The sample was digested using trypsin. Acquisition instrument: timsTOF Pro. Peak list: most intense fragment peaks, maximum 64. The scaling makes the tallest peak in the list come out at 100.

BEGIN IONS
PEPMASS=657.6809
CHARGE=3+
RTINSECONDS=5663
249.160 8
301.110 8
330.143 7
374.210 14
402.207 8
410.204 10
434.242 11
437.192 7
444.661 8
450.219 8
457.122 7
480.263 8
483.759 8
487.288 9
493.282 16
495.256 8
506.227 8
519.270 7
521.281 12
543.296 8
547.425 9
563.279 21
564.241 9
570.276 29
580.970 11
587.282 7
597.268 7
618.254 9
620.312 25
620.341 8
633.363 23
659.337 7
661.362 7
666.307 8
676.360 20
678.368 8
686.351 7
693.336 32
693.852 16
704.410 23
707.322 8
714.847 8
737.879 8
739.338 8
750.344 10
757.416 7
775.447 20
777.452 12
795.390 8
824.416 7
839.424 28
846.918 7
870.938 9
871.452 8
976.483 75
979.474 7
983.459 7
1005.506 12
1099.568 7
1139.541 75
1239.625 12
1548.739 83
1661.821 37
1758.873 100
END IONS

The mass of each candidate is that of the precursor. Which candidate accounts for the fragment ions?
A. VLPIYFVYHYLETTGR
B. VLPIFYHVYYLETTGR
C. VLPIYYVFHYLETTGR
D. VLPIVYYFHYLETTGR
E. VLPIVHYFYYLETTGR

Result: A, VLPIYFVYHYLETTGR. Per candidate, the matched b and y ions number 11 for A, 7 for B, 9 for C, 8 for D and 7 for E.

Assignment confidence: 99%
Ions assigned: 434.242 (y4) | 563.279 (y5 +E) | 676.360 (y6 +L) | 839.424 (y7 +Y) | 976.483 (y8 +H) | 1139.541 (y9 +Y) | 570.276 (y9++) | 693.336 (y11++ +FV) | 1548.739 (y12 +Y) | 1661.821 (y13 +I) | 1758.873 (y14 +P) | 659.337 (y6-NH3) | 870.938 (y14-H2O++) | 410.204 (int YFV) | 487.288 (int LPIY) | 620.341 (int PIYFV)